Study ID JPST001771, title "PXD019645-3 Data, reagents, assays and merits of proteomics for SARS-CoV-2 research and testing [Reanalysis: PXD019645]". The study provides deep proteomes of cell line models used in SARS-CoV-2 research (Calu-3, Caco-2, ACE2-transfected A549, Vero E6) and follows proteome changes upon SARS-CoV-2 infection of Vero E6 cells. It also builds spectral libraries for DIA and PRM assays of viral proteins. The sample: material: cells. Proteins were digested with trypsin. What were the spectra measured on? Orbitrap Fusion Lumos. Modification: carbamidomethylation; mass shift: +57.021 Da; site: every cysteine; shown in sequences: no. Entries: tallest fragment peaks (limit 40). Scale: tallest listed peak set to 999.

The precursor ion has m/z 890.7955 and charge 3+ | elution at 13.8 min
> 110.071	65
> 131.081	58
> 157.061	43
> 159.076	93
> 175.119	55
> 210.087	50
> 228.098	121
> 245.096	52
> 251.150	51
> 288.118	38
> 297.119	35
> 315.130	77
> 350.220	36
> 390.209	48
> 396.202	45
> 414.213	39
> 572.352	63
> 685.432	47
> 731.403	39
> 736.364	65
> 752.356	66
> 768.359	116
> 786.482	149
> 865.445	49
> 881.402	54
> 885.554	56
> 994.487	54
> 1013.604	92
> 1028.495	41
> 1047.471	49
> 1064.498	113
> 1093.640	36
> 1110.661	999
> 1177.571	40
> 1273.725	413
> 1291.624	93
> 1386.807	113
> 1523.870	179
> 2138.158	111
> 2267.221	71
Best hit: ASSSAESEDLAVHLYPGAVTIQGVLR 99%
Modified residues: none; Calculated mass: 2669.3661 Da; Error: -0.5 ppm; Explained intensity: 72%; Bond coverage: 12 of 25
What each peak is: 110.071 imm(H), 131.081 a2, 159.076 b2, 175.119 y1, 228.098 b3-H2O, 251.150 internal HL, 288.118 internal SAE, 315.130 b4-H2O, 350.220 internal VHL, 414.213 internal HLY, 572.352 y5, 685.432 y6, 786.482 y7, 885.554 y8, 1013.604 y10, 1093.640 y11-NH3, 1110.661 y11, 1273.725 y12, 1386.807 y13, 1523.870 y14, 2138.158 y20